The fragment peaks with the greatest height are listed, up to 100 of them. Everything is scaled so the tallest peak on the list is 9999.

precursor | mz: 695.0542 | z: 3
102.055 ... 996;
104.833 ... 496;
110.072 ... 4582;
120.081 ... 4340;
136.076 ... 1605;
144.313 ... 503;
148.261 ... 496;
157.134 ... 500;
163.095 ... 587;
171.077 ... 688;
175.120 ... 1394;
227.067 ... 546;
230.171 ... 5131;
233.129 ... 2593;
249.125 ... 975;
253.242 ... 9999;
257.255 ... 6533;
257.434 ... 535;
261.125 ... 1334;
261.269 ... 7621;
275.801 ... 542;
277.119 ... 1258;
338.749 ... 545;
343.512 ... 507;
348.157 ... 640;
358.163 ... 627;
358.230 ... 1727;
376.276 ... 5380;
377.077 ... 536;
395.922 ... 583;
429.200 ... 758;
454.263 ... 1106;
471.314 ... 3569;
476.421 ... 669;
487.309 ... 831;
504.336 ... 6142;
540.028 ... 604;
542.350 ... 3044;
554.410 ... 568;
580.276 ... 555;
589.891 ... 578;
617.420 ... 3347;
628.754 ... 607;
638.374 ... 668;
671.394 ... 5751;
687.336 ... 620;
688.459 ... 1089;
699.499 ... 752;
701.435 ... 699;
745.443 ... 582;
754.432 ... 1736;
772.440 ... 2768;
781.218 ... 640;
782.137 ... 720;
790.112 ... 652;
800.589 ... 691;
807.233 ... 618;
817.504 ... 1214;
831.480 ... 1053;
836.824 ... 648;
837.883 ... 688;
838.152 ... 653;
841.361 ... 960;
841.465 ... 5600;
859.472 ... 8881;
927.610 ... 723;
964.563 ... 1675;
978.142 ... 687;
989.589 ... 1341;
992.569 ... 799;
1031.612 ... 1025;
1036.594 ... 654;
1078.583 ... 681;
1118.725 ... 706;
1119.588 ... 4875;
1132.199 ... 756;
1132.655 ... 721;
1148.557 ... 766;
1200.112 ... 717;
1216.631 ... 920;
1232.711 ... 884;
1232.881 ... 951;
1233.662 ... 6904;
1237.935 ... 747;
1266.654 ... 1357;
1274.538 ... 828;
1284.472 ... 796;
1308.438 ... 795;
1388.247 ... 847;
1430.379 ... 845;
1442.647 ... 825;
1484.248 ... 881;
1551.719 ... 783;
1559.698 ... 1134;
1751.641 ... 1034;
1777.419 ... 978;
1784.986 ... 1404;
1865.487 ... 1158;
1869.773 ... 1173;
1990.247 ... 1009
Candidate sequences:
1. (tmt)-QLAETSPYFEALQK(tmt) (99%)
Mods: a TMT 6/10/11-plex tag on the N-terminus and a TMT 6/10/11-plex tag on K14 | Molecular formula: C90[13C]8H153N19[15N]2O28 | Theoretical neutral mass: 2082.1403 Da | Precursor mass error: +0.2 ppm | Explained intensity: 44% | Neutral mass: 2082.141 Da
Peak labels:
- 376.276: y1
- 504.336: y2
- 617.420: y3
- 688.459: y4
- 817.504: y5
- 964.563: y6
- 358.230: b1
- 471.314: b2
- 542.350: b3
- 671.394: b4
- 772.440: b5
- 859.472: b6
- 1119.588: b8
- 1266.654: b9
- 487.309: y2-NH3
- 754.432: b5-H2O
- 841.465: b6-H2O
- 831.480: a6
- 348.157: internal SPY
- 102.055: immonium E
- 120.081: immonium F
- 136.076: immonium Y
- 230.171: intact tag

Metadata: Species: Mytilus galloprovincialis. Sample conditions: run type: fraction series; material: gills; mixed conditions: control, solvent control (acetone) and TDCPP 10 µg/L at 7 and 28 days; extract: high pH reversed-phase peptide fraction; fraction: fraction 5. The proteins had been digested by trypsin. Run on LTQ Orbitrap Elite.